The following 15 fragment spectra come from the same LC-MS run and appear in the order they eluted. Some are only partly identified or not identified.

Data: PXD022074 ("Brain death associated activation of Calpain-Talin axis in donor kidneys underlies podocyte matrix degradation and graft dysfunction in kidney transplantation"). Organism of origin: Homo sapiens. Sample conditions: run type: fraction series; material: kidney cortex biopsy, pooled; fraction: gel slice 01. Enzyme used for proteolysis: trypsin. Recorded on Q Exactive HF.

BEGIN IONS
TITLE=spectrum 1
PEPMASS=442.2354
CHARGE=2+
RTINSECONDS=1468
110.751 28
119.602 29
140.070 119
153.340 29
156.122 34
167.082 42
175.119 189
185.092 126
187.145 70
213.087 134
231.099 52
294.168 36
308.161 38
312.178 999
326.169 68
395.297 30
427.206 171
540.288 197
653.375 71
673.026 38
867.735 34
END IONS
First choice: ETIIN[+0.9840]HR (confidence 99%)
Calculated monoisotopic mass: 882.4559 Da
Precursor mass error: +0.4 ppm
Matched intensity: 76%
Bond coverage: 5 of 6
Peak labels:
175.119 → y1
213.087 → b2-18
231.099 → b2
294.168 → y2-18
312.178 → y2
326.169 → b3-18
427.206 → y3
540.288 → y4
653.375 → y5

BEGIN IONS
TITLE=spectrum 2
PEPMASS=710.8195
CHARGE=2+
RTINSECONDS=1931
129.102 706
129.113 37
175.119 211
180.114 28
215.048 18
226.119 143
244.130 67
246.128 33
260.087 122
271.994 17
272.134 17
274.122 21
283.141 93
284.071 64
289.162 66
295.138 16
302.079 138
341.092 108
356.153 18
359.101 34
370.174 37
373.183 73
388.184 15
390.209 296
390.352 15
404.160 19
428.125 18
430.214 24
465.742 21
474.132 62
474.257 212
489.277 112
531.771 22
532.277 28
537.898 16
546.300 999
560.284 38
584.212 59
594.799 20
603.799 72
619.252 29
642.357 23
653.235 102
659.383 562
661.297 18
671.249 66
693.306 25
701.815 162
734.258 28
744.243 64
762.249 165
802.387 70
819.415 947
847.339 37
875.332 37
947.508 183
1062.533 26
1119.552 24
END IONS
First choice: C[+39.9949]ASGDKC[+57.0215]IGVTNR (confidence 75%); alternatively something else (confidence 25%)
Peak labels:
129.113 → immonium R
175.119 → y1
215.048 → b2
244.130 → internal-DK
246.128 → internal-C[+57.0215]I-28
260.087 → internal-SGD
272.134 → y2-17
274.122 → internal-C[+57.0215]I
284.071 → b3-18
289.162 → y2
302.079 → b3
341.092 → b4-18
359.101 → b4
373.183 → y3-17
388.184 → internal-SGDK
390.209 → y3
404.160 → internal-DKC[+57.0215]
430.214 → internal-C[+57.0215]IGV
465.742 → y8-17^2
474.132 → b5
474.257 → y8^2
489.277 → y4
531.771 → y9^2
532.277 → y9^2 13C
546.300 → y5
560.284 → y10^2
584.212 → b6-18
594.799 → y11-18^2
603.799 → y11^2
642.357 → y6-17
659.383 → y6
701.815 → prec-18^2
734.258 → a7
744.243 → b7-18
762.249 → b7
802.387 → y7-17
819.415 → y7
847.339 → a8
875.332 → b8
947.508 → y8
1062.533 → y9
1119.552 → y10

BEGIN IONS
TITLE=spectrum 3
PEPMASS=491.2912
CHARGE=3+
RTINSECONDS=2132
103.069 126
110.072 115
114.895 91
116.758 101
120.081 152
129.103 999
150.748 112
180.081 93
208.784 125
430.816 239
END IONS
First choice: no reliable match

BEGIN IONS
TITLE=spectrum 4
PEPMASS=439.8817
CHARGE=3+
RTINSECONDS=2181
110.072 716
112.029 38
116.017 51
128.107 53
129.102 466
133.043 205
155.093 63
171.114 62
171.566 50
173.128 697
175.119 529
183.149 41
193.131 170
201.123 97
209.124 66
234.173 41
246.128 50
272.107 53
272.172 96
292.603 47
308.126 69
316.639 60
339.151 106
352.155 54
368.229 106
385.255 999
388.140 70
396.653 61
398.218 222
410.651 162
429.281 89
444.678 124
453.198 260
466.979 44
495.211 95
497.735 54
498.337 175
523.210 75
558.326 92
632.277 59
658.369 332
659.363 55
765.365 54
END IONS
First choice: C[+39.9949]KNHHC[+57.0215]IPLR (confidence 70%); alternatively something else (confidence 30%)
Peak labels:
110.072 → immonium H
116.017 → a1
133.043 → immonium C(cam)
175.119 → y1
193.131 → y3^2
272.107 → b2
368.229 → y3-17
385.255 → y3
398.218 → y6^2
410.651 → b6^2
495.211 → a4
498.337 → y4
523.210 → b4
658.369 → y5

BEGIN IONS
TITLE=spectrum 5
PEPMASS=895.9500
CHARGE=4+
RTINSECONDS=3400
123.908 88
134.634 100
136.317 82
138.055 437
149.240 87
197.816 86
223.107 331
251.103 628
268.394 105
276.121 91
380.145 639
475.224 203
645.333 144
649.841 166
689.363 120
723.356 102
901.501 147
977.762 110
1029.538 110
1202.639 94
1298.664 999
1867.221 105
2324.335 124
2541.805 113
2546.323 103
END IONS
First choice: no reliable match

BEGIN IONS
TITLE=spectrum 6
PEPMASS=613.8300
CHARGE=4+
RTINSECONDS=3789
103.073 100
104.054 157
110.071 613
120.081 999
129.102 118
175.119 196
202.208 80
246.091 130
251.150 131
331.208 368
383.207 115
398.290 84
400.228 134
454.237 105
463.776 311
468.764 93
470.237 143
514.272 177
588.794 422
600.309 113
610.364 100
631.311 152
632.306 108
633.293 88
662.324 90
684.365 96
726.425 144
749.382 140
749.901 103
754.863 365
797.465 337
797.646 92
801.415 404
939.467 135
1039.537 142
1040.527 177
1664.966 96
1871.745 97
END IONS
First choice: RIKPDGSSLMNIVTHGIGENGVR isolated at M+2 (confidence 60%); alternatively RIKPDGSSLMNIVTHGIGEN[+0.9840]GVR isolated at M+1 (confidence 25%); alternatively RIKPDGSSLMN[+0.9840]IVTHGIGENGVR isolated at M+1 (confidence 5%)
The 1 Da shift has two readings: isotope or deamidation.
Peak labels (best match):
104.054 → immonium M
110.071 → immonium H
175.119 → y1
331.208 → y3
398.290 → b3
468.764 → b9-18^2
600.309 → b11^2
610.364 → b5
631.311 → y6
801.415 → y8
1039.537 → y10

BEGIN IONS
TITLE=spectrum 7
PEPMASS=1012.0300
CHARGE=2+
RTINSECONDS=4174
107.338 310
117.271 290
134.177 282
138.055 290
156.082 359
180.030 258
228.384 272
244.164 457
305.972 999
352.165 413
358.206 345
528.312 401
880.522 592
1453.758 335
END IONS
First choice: HASLRHSLFNTETAVNPK isolated at M+1 (confidence 55%); alternatively something else (confidence 45%)
Peak labels:
244.164 → y2
358.206 → y3
528.312 → y5

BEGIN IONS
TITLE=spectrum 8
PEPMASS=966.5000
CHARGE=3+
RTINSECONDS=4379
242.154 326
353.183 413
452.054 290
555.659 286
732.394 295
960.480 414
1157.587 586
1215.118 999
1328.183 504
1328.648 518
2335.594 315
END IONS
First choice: QLQVDLQILRDEN[+0.9840]YYQLEELAFR (confidence 45%); alternatively QLQVDLQ[+0.9840]ILRDENYYQLEELAFR (confidence 5%); alternatively QLQVDLQILRDENYYQ[+0.9840]LEELAFR (confidence 5%); alternatively something else (confidence 45%)
The fragments leave the site open.
Peak labels (best match):
242.154 → b2
353.183 → b3-17
960.480 → prec-18^3
1157.587 → y18^2
1215.118 → y19^2
1328.648 → y21^2

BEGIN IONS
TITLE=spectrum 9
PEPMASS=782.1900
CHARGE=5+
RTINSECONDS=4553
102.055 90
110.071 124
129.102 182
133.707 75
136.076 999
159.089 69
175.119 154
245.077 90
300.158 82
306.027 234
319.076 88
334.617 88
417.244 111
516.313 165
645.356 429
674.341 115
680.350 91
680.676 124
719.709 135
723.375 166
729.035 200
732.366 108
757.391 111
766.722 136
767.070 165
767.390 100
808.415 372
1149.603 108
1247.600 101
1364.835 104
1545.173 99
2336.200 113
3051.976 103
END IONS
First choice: M[+15.9949]ILVHQLSHPWGIAVHDSFLYYTDEQYEVIER isolated at M+2 (confidence 35%); alternatively MILVHQLSHP[+15.9949]WGIAVHDSFLYYTDEQYEVIER isolated at M+2 (confidence 20%); alternatively something else (confidence 45%)
The fragments leave the site open.
Peak labels (best match):
102.055 → immonium E
110.071 → immonium H
136.076 → immonium Y
159.089 → immonium W
175.119 → y1
245.077 → internal-DE
417.244 → y3
516.313 → y4
645.356 → y5
729.035 → b19^3
808.415 → y6
1149.603 → b20^2

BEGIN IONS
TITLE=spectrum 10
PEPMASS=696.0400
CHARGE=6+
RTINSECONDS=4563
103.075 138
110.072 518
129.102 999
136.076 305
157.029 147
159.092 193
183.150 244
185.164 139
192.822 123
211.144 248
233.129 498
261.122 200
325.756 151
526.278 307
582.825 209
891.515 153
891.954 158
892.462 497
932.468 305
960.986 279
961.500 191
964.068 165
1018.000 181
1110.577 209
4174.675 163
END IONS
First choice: LC[+57.0215]GPSKPTLPLVIPYSQVWIHFVTNERVEHIGFHAK isolated at M+1 (confidence 50%); alternatively LC[+57.0215]GPSKPTLPLVIPYSQ[+0.9840]VWIHFVTNERVEHIGFHAK (confidence 5%); alternatively something else (confidence 45%)
The 1 Da shift has two readings: isotope or deamidation.
Peak labels (best match):
110.072 → immonium H
129.102 → y1-18
136.076 → immonium Y
159.092 → immonium W
526.278 → b10^2
582.825 → b11^2
892.462 → y15^2
960.986 → y16^2
1110.577 → y18^2

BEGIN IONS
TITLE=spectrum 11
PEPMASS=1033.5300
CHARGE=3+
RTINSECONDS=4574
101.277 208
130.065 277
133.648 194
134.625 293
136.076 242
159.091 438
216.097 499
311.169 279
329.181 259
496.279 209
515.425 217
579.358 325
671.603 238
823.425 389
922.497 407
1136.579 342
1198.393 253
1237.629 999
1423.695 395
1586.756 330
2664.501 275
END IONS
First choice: NTIALDFHLSQSALYWTDVVEDKIYR isolated at M+1 (confidence 90%)
Calculated monoisotopic mass: 3096.5557 Da
Matched intensity: 72%
Bond coverage: 9 of 25
Peak labels:
136.076 → immonium Y
159.091 → immonium W
216.097 → b2
311.169 → b3-18
329.181 → b3
496.279 → b5-17
579.358 → y4
823.425 → y6
922.497 → y7
1136.579 → y9
1237.629 → y10
1423.695 → y11
1586.756 → y12

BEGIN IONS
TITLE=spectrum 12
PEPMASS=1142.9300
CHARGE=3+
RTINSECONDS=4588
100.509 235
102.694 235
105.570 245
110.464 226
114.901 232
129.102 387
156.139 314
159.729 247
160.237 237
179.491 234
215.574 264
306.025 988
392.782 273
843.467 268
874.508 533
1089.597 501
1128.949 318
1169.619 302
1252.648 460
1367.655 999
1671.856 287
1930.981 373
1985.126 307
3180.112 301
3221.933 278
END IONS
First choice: FSLASVLRPLQEESIMEKDYSASINSLLER isolated at M+1 (confidence 55%); alternatively something else (confidence 45%)
Peak labels:
874.508 → b8
1089.597 → y10
1252.648 → y11
1367.655 → y12
1930.981 → b17

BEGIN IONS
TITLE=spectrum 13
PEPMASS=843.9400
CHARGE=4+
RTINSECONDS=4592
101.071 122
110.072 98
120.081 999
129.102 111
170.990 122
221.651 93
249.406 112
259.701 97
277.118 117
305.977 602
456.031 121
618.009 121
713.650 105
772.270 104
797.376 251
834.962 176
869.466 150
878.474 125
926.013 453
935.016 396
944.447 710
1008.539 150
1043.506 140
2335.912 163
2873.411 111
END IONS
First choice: not identified

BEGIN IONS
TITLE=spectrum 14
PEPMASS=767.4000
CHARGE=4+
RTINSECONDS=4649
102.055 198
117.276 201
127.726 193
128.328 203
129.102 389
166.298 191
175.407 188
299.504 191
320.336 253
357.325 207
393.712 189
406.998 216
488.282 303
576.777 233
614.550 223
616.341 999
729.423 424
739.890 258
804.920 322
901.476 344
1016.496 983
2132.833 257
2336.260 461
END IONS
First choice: AKELISADLEHSLAELSELDGDIQEALR isolated at M+1 (confidence 60%); alternatively something else (confidence 40%)
Peak labels:
102.055 → immonium E
488.282 → y4
616.341 → y5
729.423 → y6
739.890 → b14^2
901.476 → y8
1016.496 → y9

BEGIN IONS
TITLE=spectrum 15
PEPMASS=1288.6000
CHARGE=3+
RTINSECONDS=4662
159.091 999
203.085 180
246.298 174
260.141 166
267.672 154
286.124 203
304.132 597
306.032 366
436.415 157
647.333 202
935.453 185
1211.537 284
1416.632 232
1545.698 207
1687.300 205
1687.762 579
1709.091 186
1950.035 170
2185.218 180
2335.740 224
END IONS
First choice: AMTWPGENTNLLLEC[+57.0215]FDNLQVC[+57.0215]LEHTQ[+0.9840]AAAVC[+57.0215]R isolated at M+1 (confidence 40%); alternatively AMTWPGENTNLLLEC[+57.0215]FDN[+0.9840]LQVC[+57.0215]LEHTQAAAVC[+57.0215]R isolated at M+1 (confidence 5%); alternatively AMTWPGENTN[+0.9840]LLLEC[+57.0215]FDNLQVC[+57.0215]LEHTQAAAVC[+57.0215]R isolated at M+1 (confidence 5%); alternatively AMTWPGEN[+0.9840]TNLLLEC[+57.0215]FDNLQVC[+57.0215]LEHTQAAAVC[+57.0215]R isolated at M+1 (confidence 5%); alternatively something else (confidence 45%)
Peak labels (best match):
159.091 → immonium W
203.085 → b2
286.124 → b3-18
304.132 → b3
647.333 → y6
1211.537 → y20^2
1416.632 → y12
1545.698 → y26^2
1687.300 → y29^2